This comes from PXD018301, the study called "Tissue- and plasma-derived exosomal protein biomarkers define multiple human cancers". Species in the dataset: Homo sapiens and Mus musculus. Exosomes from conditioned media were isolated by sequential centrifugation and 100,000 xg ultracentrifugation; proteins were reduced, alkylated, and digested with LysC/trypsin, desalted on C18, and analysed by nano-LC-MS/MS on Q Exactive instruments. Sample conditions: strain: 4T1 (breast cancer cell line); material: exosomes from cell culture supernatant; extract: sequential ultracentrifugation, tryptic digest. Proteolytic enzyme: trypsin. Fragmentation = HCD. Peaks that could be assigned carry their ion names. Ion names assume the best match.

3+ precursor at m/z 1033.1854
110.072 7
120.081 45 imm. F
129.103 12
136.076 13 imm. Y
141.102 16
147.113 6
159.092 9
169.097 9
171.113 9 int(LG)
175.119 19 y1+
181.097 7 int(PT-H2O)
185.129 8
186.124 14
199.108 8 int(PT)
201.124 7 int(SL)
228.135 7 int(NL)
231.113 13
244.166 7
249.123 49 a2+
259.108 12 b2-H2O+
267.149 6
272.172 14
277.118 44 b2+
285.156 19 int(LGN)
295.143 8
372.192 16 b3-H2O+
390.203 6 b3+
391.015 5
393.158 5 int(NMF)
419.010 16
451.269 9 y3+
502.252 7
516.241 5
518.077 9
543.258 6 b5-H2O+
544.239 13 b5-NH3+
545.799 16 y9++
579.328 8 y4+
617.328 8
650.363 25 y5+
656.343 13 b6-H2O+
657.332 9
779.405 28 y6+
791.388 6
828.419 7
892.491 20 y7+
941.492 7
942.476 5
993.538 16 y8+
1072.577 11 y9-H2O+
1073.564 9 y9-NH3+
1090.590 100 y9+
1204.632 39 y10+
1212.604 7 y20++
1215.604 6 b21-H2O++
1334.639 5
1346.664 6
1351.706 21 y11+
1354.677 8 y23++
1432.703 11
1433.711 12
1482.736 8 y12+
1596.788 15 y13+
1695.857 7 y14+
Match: EFLGNLDNNSLK(cam)VNMFNPTLEAQYIR
Estimated confidence: 45%
Other contenders: EFLGNLD(cam)NNSLKVNMFNPTLEAQYIR (prob. 25%); something else (prob. 30%)
Localization is not certain.
Precursor neutral mass: 3096.534 Da